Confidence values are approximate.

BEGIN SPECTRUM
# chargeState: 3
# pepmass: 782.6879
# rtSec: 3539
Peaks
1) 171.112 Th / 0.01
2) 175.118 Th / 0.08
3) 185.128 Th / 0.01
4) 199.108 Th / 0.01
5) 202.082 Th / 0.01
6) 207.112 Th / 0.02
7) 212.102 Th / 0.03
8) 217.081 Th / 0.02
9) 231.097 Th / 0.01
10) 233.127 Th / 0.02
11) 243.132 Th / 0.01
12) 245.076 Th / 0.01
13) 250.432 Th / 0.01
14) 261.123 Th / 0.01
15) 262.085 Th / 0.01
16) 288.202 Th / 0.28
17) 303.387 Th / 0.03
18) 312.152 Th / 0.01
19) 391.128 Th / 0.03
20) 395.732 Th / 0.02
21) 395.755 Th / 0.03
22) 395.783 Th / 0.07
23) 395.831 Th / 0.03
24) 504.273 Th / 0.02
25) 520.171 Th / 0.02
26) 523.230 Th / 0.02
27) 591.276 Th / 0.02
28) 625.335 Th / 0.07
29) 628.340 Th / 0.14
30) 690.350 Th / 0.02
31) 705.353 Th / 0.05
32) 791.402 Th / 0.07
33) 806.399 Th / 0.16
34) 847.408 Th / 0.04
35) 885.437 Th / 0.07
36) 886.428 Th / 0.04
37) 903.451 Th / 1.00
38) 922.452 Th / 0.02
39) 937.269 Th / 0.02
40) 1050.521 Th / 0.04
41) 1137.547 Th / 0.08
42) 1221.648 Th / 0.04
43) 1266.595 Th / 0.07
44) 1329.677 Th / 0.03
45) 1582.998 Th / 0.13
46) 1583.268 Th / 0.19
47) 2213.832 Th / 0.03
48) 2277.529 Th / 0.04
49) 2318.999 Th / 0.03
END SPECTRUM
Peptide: FNSELVC[+57.0215]TEESFPTNSTDLR
Assignment confidence: 99%
PTMs: carbamidomethylation on C7
Molecular formula: C99H152N26O38S
Calculated monoisotopic mass: 2345.0482 Da
Mass error: -2.7 ppm
Cleavages seen: 11 of 19
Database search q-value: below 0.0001
Residues the ladder does not order: F1-L5, C7-E9, N15-S16, T17-D18
Ions assigned: [(171.112, "internal PT-28"), (175.118, "y1"), (199.108, "internal PT"), (202.082, "internal NS"), (217.081, "internal SE"), (231.097, "internal TE"), (243.132, "internal EL"), (262.085, "internal C[+57.0215]T"), (288.202, "y2"), (391.128, "internal C[+57.0215]TE"), (504.273, "y4"), (520.171, "internal C[+57.0215]TEE"), (591.276, "b5"), (690.350, "b6"), (705.353, "y6"), (806.399, "y7"), (885.437, "y8-18"), (886.428, "y8-17"), (903.451, "y8"), (1050.521, "y9"), (1137.547, "y10"), (1266.595, "y11")]

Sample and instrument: The sample material stems from Schistosoma mansoni. Experimental condition: material: esophageal fragment of adult worm; time: adult, 45 days after mouse infection. Enzyme used for proteolysis: trypsin. Instrument used: Q Exactive HF.